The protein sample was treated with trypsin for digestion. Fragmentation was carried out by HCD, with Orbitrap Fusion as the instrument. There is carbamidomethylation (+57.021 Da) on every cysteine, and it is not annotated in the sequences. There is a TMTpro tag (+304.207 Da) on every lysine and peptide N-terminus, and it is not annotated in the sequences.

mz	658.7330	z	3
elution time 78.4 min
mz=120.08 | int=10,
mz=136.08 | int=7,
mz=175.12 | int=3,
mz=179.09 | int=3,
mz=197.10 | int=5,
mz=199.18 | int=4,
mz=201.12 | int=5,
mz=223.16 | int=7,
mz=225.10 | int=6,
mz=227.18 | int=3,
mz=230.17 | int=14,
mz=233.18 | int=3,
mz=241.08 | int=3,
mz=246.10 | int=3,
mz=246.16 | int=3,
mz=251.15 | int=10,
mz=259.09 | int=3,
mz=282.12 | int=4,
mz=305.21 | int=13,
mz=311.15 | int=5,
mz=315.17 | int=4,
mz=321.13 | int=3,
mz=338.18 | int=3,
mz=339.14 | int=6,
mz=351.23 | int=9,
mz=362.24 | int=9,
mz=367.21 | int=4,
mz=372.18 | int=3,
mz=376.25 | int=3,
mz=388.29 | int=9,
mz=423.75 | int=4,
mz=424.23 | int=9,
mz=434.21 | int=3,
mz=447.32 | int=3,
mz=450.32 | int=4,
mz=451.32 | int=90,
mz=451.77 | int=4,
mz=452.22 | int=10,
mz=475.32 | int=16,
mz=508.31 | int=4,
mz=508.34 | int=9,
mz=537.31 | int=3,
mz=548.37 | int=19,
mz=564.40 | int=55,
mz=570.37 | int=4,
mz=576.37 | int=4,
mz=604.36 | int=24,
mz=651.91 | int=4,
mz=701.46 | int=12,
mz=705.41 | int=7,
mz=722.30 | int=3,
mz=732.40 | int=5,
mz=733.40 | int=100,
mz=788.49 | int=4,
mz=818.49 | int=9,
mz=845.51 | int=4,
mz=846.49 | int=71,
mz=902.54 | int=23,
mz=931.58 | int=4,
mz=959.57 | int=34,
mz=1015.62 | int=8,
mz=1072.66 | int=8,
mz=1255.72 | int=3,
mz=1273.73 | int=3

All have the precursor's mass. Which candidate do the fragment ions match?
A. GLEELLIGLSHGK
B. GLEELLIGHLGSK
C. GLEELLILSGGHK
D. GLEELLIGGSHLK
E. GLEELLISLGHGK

D (GLEELLIGGSHLK). Totals of matched b and y ions: 14 for A, 13 for B, 12 for C, 18 for D and 13 for E.

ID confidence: 99%
Fragment annotation:
y1 451.32
y2 564.40
y3 701.46
y3++ 351.23
y4 788.49
y5 845.51
y6 902.54
y6++ 451.77
y7 1015.62
y7++ 508.31
b1 362.24
b2 475.32
b3 604.36
b4 733.40
b5 846.49
b6 959.57
b7 1072.66
b10 1273.73
b10-H2O 1255.72
a2 447.32
a3 576.37
a4 705.41
a5 818.49
a6 931.58
SH-CO internal 197.10
LL-CO internal 199.18
HL-CO internal 223.16
SH internal 225.10
LL internal 227.18
EE-H2O internal 241.08
HL internal 251.15
EE internal 259.09
GSH internal 282.12
IGGS internal 315.17
SHL internal 338.18
GGSH internal 339.14
LEE internal 372.18
whole tag 305.21